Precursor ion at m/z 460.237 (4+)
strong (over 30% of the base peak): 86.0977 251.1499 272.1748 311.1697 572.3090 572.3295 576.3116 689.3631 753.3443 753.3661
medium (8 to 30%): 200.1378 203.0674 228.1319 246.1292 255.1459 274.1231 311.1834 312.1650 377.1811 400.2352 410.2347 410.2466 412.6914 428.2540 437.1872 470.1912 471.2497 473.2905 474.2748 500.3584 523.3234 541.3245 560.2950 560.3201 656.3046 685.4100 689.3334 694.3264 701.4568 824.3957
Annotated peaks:
86.0977  imm(L/I)
753.3443  y7
311.1697  b3-H2O
200.1378  a2
656.3046  y6
228.1319  b2
428.2540  b4
523.3234  b5-H2O
377.1811  y7^2
541.3245  b5
824.3957  y8
412.6914  y8^2
410.2347  b4-H2O
Best hit: NLTVILSDASAPGEGEHK (strong)
PTMs: none | Theoretical neutral mass: 1836.9218 Da | Protein match: 5'-3' exoribonuclease 2 (XRN2, Q9H0D6) | Position in protein: 190-207 | Neutral mass: 1836.919 Da

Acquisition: The sample material stems from Homo sapiens. Experimental condition: material: induced pluripotent stem cells; strain: 32R1-P32. The proteins were cleaved with trypsin. Which instrument? TripleTOF 5600.